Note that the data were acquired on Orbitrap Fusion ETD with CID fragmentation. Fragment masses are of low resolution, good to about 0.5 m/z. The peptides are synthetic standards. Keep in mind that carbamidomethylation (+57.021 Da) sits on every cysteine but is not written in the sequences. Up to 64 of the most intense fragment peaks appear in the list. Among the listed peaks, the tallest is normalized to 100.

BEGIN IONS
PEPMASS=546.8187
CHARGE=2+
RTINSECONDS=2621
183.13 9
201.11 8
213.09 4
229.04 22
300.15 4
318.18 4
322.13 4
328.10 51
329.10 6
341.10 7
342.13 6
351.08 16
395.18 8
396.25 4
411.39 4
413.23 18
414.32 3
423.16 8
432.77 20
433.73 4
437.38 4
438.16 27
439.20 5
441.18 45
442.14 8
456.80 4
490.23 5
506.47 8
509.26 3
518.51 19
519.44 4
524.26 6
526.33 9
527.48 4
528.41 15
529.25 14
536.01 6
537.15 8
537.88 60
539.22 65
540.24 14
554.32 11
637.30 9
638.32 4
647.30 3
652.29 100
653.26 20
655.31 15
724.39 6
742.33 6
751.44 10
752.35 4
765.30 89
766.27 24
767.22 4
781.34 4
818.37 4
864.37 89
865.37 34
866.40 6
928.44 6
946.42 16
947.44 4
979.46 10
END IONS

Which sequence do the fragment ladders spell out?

The neutral mass is 1091.623 Da for the 2+ precursor at m/z 546.8187.

The y series is read from the C-terminus and starts from water plus a proton (19.018):
y ion 351.08: +332.06 = residues not identified by this step
y ion 438.16: +87.08 = S
y ion 539.22: +101.06 = T
y ion 652.29: +113.07 = L/I
y ion 765.30: +113.01 = L/I
y ion 864.37: +99.07 = V
y ion 979.46: +115.09 = D
Going from the last y ion to the whole peptide (MH+): 113.17 = L/I

b ions in order from the N-terminus, measured from a proton (1.007):
b2 229.04: +228.03 = a mass that would fit D + L/I, or E + V, or M + P, or N + N
b3 328.10: +99.06 = V
b4 441.18: +113.08 = L/I
b5 554.32: +113.14 = L/I
b6 655.31: +100.99 = T
b7 742.33: +87.02 = S
b9 946.42: +204.09 = a mass that would fit F + G, or G + M(+15.99)
Taking water and the last b ion from MH+ leaves 128.20 = K/Q

Result: LDVLLTS{204.09}(K/Q), incomplete where a mass is shown. Leu and Ile weigh the same, so both are written L.

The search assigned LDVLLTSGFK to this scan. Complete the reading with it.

204.09: GF, 204.090 by calculation
Its calculated mass is 1091.623 Da, and the precursor gives 1091.623.

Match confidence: 99%
Peak assignments: 652.29 (y6), 765.30 (y7), 864.37 (y8), 539.22 (y5), 537.88 (prec-H2O++), 328.10 (b3), 441.18 (b4), 865.37 (y8 M+1), 438.16 (y4), 766.27 (y7 M+1), 229.04 (b2), 653.26 (y6 M+1), 432.77 (y8++), 413.23 (a4), 946.42 (b9), 351.08 (y3), 655.31 (b6), 540.24 (y5 M+1), 554.32 (b5), 979.46 (y9), 637.30 (b6-H2O), 201.11 (a2), 442.14 (b4 M+1), 423.16 (b4-H2O), 742.33 (b7), 724.39 (b7-H2O), 928.44 (b9-H2O), 439.20 (y4 M+1), 490.23 (y9++), 947.44 (b9 M+1), 300.15 (a3), 638.32 (b6-H2O M+1), 781.34 (b8-H2O)